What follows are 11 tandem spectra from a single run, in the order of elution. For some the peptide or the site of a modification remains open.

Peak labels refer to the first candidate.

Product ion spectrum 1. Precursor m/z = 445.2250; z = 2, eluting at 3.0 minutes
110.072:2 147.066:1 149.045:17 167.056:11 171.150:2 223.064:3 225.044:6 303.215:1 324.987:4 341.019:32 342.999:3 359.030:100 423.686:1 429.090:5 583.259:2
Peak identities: y2 303.215
What it could be:
1. EEVNDKR, probability 60%

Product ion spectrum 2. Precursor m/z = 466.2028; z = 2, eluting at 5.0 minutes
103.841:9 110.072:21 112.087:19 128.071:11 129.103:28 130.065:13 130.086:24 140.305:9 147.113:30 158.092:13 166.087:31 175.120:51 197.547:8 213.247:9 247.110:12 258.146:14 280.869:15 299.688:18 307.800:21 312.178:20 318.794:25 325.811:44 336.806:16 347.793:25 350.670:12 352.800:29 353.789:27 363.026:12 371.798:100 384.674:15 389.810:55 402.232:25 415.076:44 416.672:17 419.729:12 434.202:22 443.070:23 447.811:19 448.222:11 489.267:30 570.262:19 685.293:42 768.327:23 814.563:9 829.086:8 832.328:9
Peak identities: imm. H 110.072; imm. R-NH3 112.087; y1-NH3 158.092; y1 175.120; b2 247.110; y2 312.178; y6^2 416.672; prec-CH4SO^2 434.202; y4 570.262; y5 685.293; y6-CH4SO 768.327; y6 832.328
What it could be:
1. VM(ox)DEEHR, probability 98%
Theoretical neutral mass: 930.3865 Da; Error: +4.8 ppm; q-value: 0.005; Source protein: WD repeat-containing protein 46 (WDR46, O15213); Residues: 572-578; Organism: Homo sapiens

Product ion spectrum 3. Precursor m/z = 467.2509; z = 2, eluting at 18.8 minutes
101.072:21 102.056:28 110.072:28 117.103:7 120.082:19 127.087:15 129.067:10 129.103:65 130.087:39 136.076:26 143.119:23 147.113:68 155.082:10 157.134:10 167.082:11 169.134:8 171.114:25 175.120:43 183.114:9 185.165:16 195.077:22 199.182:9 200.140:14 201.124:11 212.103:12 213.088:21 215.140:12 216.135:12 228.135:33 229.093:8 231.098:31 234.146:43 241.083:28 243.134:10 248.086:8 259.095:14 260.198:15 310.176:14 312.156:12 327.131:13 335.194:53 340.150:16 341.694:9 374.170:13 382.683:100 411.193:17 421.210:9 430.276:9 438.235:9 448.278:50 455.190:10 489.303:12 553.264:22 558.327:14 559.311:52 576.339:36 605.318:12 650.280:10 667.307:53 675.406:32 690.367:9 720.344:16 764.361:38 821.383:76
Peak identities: imm. Q 101.072; a1 102.056; y1-H2O 129.103; y1-NH3 130.087; y1 147.113; y2-H2O 216.135; a2 231.098; y2 234.146; b2-H2O 241.083; b2 259.095; y3 335.194; b3-H2O 340.150; y4 448.278; y5-H2O 558.327; y5-NH3 559.311; y5 576.339; y6 675.406
What it could be:
1. EEVQLTSK, probability 99%
Theoretical neutral mass: 932.4815 Da; Error: +6.2 ppm; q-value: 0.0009; Source protein: Stalled ribosome sensor GCN1 (GCN1, Q92616); Residues: 822-829; Organism: Homo sapiens
Probable co-eluting peptide: LGPNDQYK (2+), giving b2 171.114; y2 310.176; y3 438.235; y4 553.264; y5 667.307; y6 764.361; y7 821.383

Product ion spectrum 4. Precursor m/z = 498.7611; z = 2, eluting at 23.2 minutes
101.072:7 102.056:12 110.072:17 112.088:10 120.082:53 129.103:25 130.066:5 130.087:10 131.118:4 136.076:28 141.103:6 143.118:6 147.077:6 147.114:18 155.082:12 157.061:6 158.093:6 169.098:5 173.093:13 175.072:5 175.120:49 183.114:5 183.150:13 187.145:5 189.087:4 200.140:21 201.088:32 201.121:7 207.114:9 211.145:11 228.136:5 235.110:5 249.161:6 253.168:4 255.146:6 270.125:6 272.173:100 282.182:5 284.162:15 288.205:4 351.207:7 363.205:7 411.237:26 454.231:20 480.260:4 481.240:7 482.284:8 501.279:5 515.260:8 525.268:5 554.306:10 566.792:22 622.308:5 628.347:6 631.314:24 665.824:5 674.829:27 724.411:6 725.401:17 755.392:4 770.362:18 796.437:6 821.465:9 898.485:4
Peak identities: imm. E 102.056; imm. R-NH3 112.088; y1-NH3 158.093; a2 173.093; y1 175.120; b2 201.088; y2-NH3 255.146; y2 272.173; internal APL 282.182; y7^2 363.205; y9-H2O^2 454.231; y5 515.260; y6 628.347; y7 725.401; y8 796.437
What it could be:
1. AEAPLAGDPR, probability 99%
Theoretical neutral mass: 995.5036 Da; Error: +4.0 ppm; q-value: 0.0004; Source protein: Sphingosine-1-phosphate phosphatase 1 (SGPP1, Q9BX95); Residues: 45-54; Organism: Homo sapiens

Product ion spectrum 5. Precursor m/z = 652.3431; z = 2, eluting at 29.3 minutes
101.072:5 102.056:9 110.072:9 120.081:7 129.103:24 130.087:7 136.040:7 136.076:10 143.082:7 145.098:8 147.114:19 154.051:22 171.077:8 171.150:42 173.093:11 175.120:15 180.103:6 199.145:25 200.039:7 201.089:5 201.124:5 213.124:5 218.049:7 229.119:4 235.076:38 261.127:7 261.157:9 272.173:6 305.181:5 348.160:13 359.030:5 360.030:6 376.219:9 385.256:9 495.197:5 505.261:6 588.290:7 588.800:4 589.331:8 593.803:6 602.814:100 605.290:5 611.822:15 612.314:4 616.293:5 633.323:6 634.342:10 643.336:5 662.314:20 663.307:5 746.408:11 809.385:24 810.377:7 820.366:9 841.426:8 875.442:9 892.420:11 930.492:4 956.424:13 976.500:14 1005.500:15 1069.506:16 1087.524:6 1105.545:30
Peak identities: imm. Q 101.072; imm. E 102.056; y1-H2O 129.103; y1-NH3 130.087; y1 147.114; a2 171.150; b2 199.145; y4 376.219; y5 505.261; y11-H2O^2 593.803; y11^2 602.814; y6-NH3 616.293; y6 633.323; prec-H2O^2 643.336; y7 746.408; y8 875.442; y9 976.500; y10-H2O 1087.524; y10 1105.545
What it could be:
1. VVETELQEGATK, probability 99%
Theoretical neutral mass: 1302.6667 Da; Error: +3.8 ppm; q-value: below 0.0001; Source protein: Biorientation of chromosomes in cell division protein 1-like 1 (BOD1L1, Q8NFC6); Residues: 923-934; Organism: Homo sapiens
Probable co-eluting peptide: SM(ox)IM(ox)FGSQENK (2+), giving b2 235.076; y2 261.157; b3 348.160; b4 495.197; y5 605.290; y6 662.314; y7 809.385; y8 956.424; y9 1069.506

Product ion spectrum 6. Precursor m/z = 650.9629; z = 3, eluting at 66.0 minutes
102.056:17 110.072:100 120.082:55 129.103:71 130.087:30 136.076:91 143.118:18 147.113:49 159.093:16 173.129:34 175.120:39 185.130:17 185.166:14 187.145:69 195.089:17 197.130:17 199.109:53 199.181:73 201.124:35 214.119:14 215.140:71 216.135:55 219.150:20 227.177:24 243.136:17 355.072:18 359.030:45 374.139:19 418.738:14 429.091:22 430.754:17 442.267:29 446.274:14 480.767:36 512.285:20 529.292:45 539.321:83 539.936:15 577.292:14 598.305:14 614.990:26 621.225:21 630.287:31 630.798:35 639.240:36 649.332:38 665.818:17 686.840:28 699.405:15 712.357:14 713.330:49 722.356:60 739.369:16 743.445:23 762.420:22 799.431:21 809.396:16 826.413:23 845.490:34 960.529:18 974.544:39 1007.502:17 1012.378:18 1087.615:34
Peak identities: a1 102.056; imm. H 110.072; imm. Y 136.076; y1 175.120; internal PEM(ox) 374.139; y4 598.305; b5-H2O 621.225; b5 639.240; y5-CH4SO 649.332; y5 713.330; y6-CH4SO 762.420; y6-NH3 809.396; y6 826.413; b8 1012.378
What it could be:
1. EHQEDPEM(ox)LIDLM(ox)YR, probability 90%
Theoretical neutral mass: 1949.8499 Da; Error: +8.7 ppm; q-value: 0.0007

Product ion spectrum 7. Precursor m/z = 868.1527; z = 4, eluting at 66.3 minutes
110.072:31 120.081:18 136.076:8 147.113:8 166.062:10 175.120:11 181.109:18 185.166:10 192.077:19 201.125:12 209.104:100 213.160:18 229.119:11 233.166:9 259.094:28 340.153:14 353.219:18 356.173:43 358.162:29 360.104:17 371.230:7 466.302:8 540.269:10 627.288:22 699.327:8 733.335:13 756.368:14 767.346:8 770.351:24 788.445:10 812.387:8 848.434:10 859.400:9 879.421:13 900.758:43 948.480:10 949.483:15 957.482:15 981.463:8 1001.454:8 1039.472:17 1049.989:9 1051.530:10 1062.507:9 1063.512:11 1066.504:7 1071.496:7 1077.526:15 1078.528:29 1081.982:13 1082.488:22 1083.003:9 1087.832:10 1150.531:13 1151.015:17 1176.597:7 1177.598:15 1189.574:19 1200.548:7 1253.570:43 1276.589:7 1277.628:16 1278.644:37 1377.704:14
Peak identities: imm. H 110.072; imm. F 120.081; imm. Y 136.076; y1 175.120; a2 181.109; b2 209.104; b3 356.173; y11^2 733.335; y19^3 767.346; b7 770.351; y6 788.445; y23^3 900.758; y18-CH4SO^2 1049.989; b10 1071.496; y18^2 1081.982; y18^2+i 1082.488; y28^3 1087.832
What it could be:
1. AHFLDADPGFVHSDGTISHHDM(ox)YDYLHLSR, probability 90%
Theoretical neutral mass: 3468.5582 Da; Error: +6.8 ppm; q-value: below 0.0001; Source protein: Platelet-activating factor acetylhydrolase IB subunit alpha1 (PAFAH1B3, Q15102); Residues: 169-198; Organism: Homo sapiens
Probable co-eluting peptide: EEVVTVETWQEGSLK (2+), giving y1 147.113; b2 259.094; b3 358.162; y8 948.480; y9 1077.526; y10 1176.597

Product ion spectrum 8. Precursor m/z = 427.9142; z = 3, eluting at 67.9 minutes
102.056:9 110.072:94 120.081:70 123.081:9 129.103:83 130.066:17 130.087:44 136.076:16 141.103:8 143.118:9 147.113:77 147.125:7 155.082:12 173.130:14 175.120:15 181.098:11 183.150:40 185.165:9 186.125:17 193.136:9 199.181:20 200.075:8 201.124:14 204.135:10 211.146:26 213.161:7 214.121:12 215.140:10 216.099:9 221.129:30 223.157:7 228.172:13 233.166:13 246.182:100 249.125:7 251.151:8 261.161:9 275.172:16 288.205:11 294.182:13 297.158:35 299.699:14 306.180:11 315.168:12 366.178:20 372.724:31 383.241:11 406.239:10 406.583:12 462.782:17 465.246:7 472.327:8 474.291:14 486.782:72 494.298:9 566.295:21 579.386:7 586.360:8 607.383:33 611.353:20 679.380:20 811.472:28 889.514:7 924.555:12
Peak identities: imm. H 110.072; y1-H2O 129.103; y1-NH3 130.087; y1 147.113; b2-CH4SO 181.098; y2-H2O 228.172; y2 246.182; b3-CH4SO 294.182; y5^2 306.180; internal HLD 366.178; y7^2 406.239; prec-CH4SO^3 406.583; y8^2 462.782; internal HLDV 465.246; y4 474.291; b5-CH4SO 494.298; b6-CH4SO 607.383; y5 611.353; y7 811.472; y8 924.555
What it could be:
1. M(ox)PLLSLHLDVK, probability 99%
Theoretical neutral mass: 1280.7162 Da; Error: +3.5 ppm; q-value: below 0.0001; Source protein: COMM domain-containing protein 8 (COMMD8, Q9NX08); Residues: 138-148; Organism: Homo sapiens

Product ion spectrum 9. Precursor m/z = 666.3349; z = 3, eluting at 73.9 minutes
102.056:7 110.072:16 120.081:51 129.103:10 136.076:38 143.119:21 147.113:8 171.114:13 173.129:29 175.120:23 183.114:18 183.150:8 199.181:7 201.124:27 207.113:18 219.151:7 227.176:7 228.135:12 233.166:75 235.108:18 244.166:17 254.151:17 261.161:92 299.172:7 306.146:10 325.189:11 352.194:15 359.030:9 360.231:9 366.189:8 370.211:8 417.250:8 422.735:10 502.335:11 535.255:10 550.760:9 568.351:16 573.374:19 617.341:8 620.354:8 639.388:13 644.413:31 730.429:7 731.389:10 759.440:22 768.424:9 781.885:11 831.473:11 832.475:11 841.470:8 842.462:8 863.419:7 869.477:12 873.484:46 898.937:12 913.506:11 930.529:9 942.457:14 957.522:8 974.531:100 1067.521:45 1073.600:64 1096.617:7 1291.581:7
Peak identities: imm. E 102.056; imm. H 110.072; imm. F 120.081; imm. Y 136.076; a2 173.129; y1 175.120; b2-H2O 183.114; b2 201.124; a3 244.166; b3-H2O 254.151; y3 417.250; y13^2 781.885; y14^2 863.419; y15^2 898.937; y16^2 942.457; y8 1067.521
What it could be:
1. ISAYSALSHPYFQDLER, probability 90%
Theoretical neutral mass: 1995.9690 Da; Error: +6.9 ppm; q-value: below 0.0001; Source protein: Cyclin-dependent kinase 6 (CDK6, Q00534); Residues: 289-305; Organism: Homo sapiens

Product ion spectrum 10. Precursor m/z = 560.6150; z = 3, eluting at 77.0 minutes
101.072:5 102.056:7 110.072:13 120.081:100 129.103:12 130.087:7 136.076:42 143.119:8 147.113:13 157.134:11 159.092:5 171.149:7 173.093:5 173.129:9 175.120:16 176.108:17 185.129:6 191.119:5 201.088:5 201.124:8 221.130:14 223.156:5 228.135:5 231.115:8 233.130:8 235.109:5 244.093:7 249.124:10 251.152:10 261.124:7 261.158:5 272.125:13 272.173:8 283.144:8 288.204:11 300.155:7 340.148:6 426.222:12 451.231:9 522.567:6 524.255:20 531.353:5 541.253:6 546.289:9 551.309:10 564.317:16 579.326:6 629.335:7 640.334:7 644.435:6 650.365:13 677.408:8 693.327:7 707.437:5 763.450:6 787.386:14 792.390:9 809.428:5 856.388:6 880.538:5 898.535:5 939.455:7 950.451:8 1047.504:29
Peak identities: imm. H 110.072; imm. F 120.081; imm. Y 136.076; internal TV-CO 173.129; y1 175.120; internal TV 201.124; a2 221.130; b2-H2O 231.115; internal PY-CO 233.130; b2 249.124; internal PY 261.124; internal VDG 272.125; y3 426.222; y8^2 524.255; y4 541.253; y6 787.386; y7 950.451; y8 1047.504
What it could be:
1. FTVDGIPYFVDHNR, probability 99%
Theoretical neutral mass: 1678.8104 Da; Error: +7.6 ppm; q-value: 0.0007; Source protein: E3 ubiquitin-protein ligase Itchy homolog (ITCH, Q96J02); Residues: 488-501; Organism: Homo sapiens

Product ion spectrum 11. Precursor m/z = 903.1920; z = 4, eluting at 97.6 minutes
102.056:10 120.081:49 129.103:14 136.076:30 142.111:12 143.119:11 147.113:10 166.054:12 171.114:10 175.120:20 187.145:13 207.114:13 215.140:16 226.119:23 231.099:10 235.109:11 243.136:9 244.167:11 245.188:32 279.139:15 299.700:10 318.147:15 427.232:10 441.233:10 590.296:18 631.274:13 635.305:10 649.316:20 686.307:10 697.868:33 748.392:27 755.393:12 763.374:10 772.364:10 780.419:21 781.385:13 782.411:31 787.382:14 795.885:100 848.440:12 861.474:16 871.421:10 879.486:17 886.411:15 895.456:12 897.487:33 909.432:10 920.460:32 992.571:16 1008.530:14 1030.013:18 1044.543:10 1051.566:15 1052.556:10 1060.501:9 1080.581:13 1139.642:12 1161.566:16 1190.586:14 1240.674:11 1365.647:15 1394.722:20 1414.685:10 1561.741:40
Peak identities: imm. E 102.056; imm. Y 136.076; y1 175.120; y11^2 697.868; y12^2 755.393; y14^2 848.440; y7-NH3 879.486; y17^2 1030.013; y11 1394.722
What it could be:
1. IAGGAAVSDSSSTSM(ox)NVYSLSVDPNTWQTLLHER, probability 60%

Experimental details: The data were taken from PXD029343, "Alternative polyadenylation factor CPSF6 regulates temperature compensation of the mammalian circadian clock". Species: Homo sapiens. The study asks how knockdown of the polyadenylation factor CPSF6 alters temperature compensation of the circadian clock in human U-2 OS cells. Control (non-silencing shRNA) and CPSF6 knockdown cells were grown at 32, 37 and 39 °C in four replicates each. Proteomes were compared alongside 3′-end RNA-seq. Peptides were generated by digestion with trypsin. Peptides were fragmented with HCD and the spectra were recorded on Q Exactive HF.